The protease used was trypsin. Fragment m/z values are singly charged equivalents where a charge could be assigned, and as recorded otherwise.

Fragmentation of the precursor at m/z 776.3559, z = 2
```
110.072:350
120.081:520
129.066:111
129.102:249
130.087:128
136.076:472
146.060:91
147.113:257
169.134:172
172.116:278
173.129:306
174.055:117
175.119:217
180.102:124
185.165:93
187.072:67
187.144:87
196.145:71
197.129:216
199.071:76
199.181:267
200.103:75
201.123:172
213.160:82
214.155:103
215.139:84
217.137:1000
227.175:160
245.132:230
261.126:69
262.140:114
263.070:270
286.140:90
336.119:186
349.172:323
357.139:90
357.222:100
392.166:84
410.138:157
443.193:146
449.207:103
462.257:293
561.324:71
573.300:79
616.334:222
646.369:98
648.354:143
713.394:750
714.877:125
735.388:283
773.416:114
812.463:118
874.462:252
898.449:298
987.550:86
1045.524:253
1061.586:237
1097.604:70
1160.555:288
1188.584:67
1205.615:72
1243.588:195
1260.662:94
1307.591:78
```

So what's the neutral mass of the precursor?
1550.697 Da, the result of (m/z minus 1.00728) times 2.

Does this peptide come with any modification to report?
Yes, list oxidation on M3.

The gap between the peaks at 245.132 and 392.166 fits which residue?
A residue mass of 147.035, that of methionine (M) with oxidation, matches the observed gap of 147.034.

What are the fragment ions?
217.14 [a2], 120.08 [Imm-F], 136.08 [Imm-Y], 349.17 [y3], 898.45 [y8], 462.26 [y4], 1160.56 [y10], 735.39 [y7], 147.11 [y1], 1045.52 [y9], 129.10 [y1-H2O], 245.13 [b2], 1243.59 [y11-CH4SO], 410.14 [int M[Oxidation]DF], 443.19 [b4-CH4SO], 648.35 [y6], 130.09 [y1-NH3], 262.14 [y2], 392.17 [b3], 1307.59 [y11], 561.32 [y5]

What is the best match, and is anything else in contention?
MIM[Oxidation]DFYSSVLSDK [fairly high, 95%]